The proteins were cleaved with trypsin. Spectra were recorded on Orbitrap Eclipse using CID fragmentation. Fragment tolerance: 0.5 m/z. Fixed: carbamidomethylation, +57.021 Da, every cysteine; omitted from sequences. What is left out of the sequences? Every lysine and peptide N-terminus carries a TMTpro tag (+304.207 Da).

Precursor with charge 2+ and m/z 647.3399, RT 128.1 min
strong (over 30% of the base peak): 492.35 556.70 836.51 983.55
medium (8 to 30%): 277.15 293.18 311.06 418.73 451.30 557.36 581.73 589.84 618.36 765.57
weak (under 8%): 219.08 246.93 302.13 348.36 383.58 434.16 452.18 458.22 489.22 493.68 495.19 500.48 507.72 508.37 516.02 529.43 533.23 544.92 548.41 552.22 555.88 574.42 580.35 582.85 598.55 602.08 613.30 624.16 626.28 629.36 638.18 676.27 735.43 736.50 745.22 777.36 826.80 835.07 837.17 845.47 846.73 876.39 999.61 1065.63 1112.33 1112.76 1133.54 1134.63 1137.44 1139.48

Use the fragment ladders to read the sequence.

Precursor record: m/z 647.3399 | charge 2+ | neutral mass 1292.665 Da.

Beginning at water plus a proton (19.018), read the y ions from the C-terminus:
y2 311.06: +292.04 = a gap, perhaps E + Y
y3 458.22: +147.16 = F
y5 676.27: +218.05 = a gap, perhaps A + F, or A + M(+15.99), or M + S
y7 876.39: +200.12 = a gap, perhaps A + E, or L/I + S, or T + V
Intact peptide (MH+) less the final y ion: 417.28 = L/I with the terminal +304.21

b series, read from the N-terminus, beginning at a proton (1.007):
b2 489.22: +488.21 = a gap, perhaps A + L/I, or P + S, after taking off the terminal +304.21
b3 618.36: +129.14 = E
b4 765.57: +147.21 = F
b5 836.51: +70.94 = A
b6 983.55: +147.04 = F
b7 1112.76: +129.21 = E
What remains between the final b ion and the whole peptide (MH+, less water)? 162.90 = Y

b 489.22 plus y 876.39 differs from the neutral mass plus two protons by 70.93 = A

The matching sequence is IAEFAFEY, which has a calculated mass of 1292.661 Da. Telling L from I takes more than these masses.

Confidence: 99%
Assignments: 293.18 [y2-H2O] | 311.06 [y2] | 458.22 [y3] | 489.22 [b2] | 618.36 [b3] | 676.27 [y5] | 765.57 [b4] | 836.51 [b5] | 876.39 [y7] | 983.55 [b6] | 1112.76 [b7]